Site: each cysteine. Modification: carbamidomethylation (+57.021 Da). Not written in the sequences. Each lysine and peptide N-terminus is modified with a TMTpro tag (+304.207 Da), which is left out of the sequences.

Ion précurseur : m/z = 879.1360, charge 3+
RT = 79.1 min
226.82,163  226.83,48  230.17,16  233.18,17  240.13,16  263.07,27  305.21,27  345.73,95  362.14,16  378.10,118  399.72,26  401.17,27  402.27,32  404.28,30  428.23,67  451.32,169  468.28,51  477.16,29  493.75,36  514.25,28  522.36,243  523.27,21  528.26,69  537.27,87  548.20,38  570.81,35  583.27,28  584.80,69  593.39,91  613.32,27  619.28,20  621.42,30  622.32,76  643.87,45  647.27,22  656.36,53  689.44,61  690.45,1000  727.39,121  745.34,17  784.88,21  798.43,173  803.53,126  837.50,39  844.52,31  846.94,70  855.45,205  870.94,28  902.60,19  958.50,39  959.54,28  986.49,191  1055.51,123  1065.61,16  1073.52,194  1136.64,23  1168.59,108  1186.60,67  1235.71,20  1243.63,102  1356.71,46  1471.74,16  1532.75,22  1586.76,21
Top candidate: YSTAAGMSIGIDDM[Oxidation]VIPAAK [firm]
Modified residues: oxidation on M14
Monoisotopic mass: 2634.3894 Da
Error: -1.2 ppm
Explained intensity: 72%
Bonds covered: 18 of 19
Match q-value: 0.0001
Protein match: DNA-directed RNA polymerase subunit beta' (rpoC, Q6MJ10)
Measured neutral mass: 2634.386 Da
Order not shown by the fragments: S2-T3
Fragment annotation: y1 (451.32), y2 (522.36), y3 (593.39), y4 (690.45), y4++ (345.73), y5 (803.53), y5++ (402.27), y6 (902.60), b1 (468.28), b3 (656.36), b4 (727.39), b5 (798.43), b6 (855.45), b7 (986.49), b8 (1073.52), b9 (1186.60), b10 (1243.63), b11 (1356.71), b12 (1471.74), b13 (1586.76), b8-H2O (1055.51), b9-H2O (1168.59), a7 (958.50), internal PAA (240.13), internal DM[Oxidation] (263.07), internal DM[Oxidation]V (362.14), internal DDM[Oxidation] (378.10), internal GIDD (401.17), internal DDM[Oxidation]V (477.16), intact tag (305.21)

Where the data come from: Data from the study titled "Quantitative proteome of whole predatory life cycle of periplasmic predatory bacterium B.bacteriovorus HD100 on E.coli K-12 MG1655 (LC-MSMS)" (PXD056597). The sample comes from Bdellovibrio bacteriovorus HD100. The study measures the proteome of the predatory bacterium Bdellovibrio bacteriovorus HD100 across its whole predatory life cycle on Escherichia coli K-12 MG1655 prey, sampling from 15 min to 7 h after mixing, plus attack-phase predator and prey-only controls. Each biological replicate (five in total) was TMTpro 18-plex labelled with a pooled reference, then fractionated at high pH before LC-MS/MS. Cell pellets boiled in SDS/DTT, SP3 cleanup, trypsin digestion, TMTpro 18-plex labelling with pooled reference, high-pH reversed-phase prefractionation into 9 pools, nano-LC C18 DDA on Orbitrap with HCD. Sample details: strain: HD100 and K-12 MG1655; material: cell pellet; genotype: wild type; medium: Ca/HEPES buffer. Protease: trypsin. The data come from Orbitrap Fusion Lumos.